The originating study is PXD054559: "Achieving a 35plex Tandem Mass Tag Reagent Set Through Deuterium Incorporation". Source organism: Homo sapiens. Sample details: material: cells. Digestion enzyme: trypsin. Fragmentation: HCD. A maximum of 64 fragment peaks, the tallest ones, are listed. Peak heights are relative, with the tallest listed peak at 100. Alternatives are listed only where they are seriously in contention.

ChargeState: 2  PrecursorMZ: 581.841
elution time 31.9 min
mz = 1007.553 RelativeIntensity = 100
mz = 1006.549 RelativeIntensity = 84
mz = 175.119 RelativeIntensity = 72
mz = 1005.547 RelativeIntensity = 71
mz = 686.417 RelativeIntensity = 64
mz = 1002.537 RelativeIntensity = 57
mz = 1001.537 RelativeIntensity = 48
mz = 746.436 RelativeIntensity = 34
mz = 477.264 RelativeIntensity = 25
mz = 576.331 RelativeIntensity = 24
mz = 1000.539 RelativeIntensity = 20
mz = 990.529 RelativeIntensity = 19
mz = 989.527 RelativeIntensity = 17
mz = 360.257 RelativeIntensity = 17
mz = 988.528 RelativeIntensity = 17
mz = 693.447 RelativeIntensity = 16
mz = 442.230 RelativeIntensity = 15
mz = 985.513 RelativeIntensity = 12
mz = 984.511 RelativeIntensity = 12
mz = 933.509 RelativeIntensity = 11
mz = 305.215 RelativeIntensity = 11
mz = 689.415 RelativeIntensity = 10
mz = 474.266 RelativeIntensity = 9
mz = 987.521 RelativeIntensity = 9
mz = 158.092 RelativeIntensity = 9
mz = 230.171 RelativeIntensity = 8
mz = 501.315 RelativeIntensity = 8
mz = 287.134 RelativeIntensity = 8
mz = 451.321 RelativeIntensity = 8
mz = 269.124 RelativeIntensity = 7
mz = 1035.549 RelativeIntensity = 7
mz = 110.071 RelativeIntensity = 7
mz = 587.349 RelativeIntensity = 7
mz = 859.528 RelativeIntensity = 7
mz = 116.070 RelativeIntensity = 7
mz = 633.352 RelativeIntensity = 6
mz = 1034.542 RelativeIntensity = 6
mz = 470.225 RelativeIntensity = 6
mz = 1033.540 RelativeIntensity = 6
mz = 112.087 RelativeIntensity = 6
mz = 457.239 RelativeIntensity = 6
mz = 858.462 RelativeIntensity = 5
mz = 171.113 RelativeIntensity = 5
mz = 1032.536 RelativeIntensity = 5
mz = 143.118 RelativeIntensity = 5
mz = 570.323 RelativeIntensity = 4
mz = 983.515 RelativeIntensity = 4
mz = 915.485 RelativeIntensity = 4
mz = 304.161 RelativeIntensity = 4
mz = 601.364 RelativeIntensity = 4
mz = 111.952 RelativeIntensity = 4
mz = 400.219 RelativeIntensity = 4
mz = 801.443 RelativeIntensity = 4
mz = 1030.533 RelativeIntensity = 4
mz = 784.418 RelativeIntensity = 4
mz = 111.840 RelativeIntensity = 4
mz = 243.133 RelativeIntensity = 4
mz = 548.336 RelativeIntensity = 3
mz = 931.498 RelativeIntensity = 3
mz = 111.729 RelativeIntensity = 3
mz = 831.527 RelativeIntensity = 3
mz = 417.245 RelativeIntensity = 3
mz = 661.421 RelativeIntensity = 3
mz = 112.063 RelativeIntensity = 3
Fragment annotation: {"175.119": "y1+", "304.161": "y2+", "417.245": "y3+", "474.266": "y4+", "587.349": "y5+", "686.417": "y6+", "801.443": "y7+", "477.264": "b2+", "576.331": "b3+", "689.415": "b4+", "746.436": "b5+", "158.092": "y1-NH3+", "287.134": "y2-NH3+", "400.219": "y3-NH3+", "457.239": "y4-NH3+", "570.323": "y5-NH3+", "784.418": "y7-NH3+", "548.336": "a3+", "661.421": "a4+", "112.087": "imm R-NH3", "305.215": "cleaved tag"}
Candidates:
1) (tmtpro)-GDVIGLER (prob. 99%)
Monoisotopic mass: 1161.6678 Da
Intensity explained: 32%
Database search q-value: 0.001
Species: Homo sapiens
Observed mass: 1161.667 Da
Stretches of unproven order: none